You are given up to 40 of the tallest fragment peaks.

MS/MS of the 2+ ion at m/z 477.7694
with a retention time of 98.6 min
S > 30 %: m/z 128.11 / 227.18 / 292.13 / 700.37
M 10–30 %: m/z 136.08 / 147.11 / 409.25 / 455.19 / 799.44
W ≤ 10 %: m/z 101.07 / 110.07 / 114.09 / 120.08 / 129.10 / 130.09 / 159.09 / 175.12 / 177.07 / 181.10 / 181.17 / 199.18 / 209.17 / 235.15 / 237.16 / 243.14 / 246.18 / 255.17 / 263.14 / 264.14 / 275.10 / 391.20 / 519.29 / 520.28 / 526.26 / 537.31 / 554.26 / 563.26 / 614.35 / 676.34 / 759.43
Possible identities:
  (ac)-LVYQYVK - 85%
  another sequence or form - 15%
Mods: acetylation on the N-terminus | Chemical formula: C47H71N9O12 | Calculated mass: 953.5222 Da | Mass error: +2.1 ppm | Intensity explained: 86% | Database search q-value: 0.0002 | Order not fixed by the main ion series: none
What each peak is: imm(Q) 101.07 | a1 128.11 | y1-H2O 129.10 | y1-NH3 130.09 | imm(Y) 136.08 | y1 147.11 | a2 227.18 | internal-VY-CO 235.15 | b2-H2O 237.16 | y2 246.18 | b2 255.17 | internal-VY 263.14 | internal-YQ-CO 264.14 | internal-YQ 292.13 | internal-VYQ 391.20 | y3 409.25 | internal-YQY 455.19 | y4-H2O 519.29 | y4-NH3 520.28 | y4 537.31 | internal-VYQY 554.26 | y5 700.37 | y6 799.44

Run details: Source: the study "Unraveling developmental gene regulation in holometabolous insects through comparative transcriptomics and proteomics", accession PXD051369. Source species: Bombyx mori. Conditions of this sample: material: whole animal; time: pupa, day 3 post-pupation; stage: pupa. Enzyme: trypsin. These are HCD spectra acquired on Orbitrap Exploris 480.